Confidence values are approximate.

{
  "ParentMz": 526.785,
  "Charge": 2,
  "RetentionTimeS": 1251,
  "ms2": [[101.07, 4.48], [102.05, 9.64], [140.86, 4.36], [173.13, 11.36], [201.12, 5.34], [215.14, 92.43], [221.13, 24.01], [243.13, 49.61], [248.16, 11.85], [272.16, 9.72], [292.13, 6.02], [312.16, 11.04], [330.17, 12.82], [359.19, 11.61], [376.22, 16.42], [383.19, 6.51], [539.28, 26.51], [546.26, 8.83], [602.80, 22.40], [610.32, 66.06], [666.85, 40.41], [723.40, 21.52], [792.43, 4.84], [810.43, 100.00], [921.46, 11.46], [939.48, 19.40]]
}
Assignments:
- Imm-Q, 101.07
- Imm-E, 102.05
- int(SL-CO), 173.13
- int(SL), 201.12
- a2, 215.14
- b2, 243.13
- y2, 248.16
- int(SLA), 272.16
- int(YQ), 292.13
- b3-H2O, 312.16
- b3, 330.17
- y3-NH3, 359.19
- y3, 376.22
- y4, 539.28
- y5, 610.32
- y6, 723.40
- y7, 810.43
- y8-H2O, 921.46
- y8, 939.48
Best candidate: LESLAYQTK
Confidence: firm, 99%
Not ruled out: none
Explained intensity: 82%
Backbone bonds with an ion: 7 of 8
Protein: Glycerol kinase (glpK, A0A4P9C9B7)
Location: 379-387
Species: Eubacterium maltosivorans
Specificity: one end was not made by the enzyme
Order not shown by the fragments: T8-K9

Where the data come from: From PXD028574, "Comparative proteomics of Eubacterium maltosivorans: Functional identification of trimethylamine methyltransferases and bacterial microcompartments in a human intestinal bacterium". Sampled organism(s): Eubacterium maltosivorans. Experimental condition: material: cells; medium: basal medium with 2.5 g/L peptone and 2.5 g/L yeast extract; treatment: carnitine; dose: 20 mM; time: late exponential phase. Proteolytic enzyme: trypsin. Spectra from Orbitrap Exploris 480, fragmentation method HCD.